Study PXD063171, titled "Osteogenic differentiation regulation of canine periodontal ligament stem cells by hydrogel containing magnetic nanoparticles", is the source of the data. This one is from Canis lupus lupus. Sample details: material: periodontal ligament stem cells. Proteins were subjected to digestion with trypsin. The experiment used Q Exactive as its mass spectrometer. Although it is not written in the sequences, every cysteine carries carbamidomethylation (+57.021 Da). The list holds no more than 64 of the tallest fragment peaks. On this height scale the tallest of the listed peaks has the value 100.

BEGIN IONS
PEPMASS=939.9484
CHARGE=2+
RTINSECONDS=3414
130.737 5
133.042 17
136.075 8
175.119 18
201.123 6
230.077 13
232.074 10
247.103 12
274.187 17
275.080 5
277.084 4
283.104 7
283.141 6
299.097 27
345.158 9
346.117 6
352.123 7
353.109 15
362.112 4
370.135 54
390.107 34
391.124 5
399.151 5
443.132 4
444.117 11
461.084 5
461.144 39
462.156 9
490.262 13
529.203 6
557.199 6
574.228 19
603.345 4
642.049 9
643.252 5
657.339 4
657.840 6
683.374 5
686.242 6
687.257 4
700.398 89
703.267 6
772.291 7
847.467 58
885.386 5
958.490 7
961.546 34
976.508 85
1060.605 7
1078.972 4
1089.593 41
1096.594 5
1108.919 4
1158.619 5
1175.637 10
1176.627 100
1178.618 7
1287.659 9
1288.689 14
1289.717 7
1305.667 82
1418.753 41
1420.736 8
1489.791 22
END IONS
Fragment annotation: 133.042 [imm. C(cam)]; 175.119 [y1]; 201.123 [int. SI]; 230.077 [b2]; 232.074 [int. CA]; 274.187 [y2]; 275.080 [int. NC]; 345.158 [int. CAL]; 346.117 [int. NCA]; 362.112 [a3]; 390.107 [b3]; 443.132 [b4-H2O]; 444.117 [b4-NH3]; 461.144 [b4]; 490.262 [y4]; 557.199 [b5-NH3]; 574.228 [b5]; 603.345 [y5]; 683.374 [y6-NH3]; 686.242 [b6-NH3]; 700.398 [y6]; 703.267 [b6]; 772.291 [b7-H2O]; 847.467 [y7]; 958.490 [y8-H2O]; 976.508 [y8]; 1089.593 [y9]; 1158.619 [y10-H2O]; 1176.627 [y10]; 1287.659 [y11-H2O]; 1305.667 [y11]; 1418.753 [y12]; 1489.791 [y13]
Best hit: DNCALESIEFPISEVR
Estimated confidence: confident, 99%
Chemical formula: C80H127N21O29S; Backbone bonds with an ion: 13 of 15; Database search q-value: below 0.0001; Order not shown by the fragments: D1-N2, S13-E14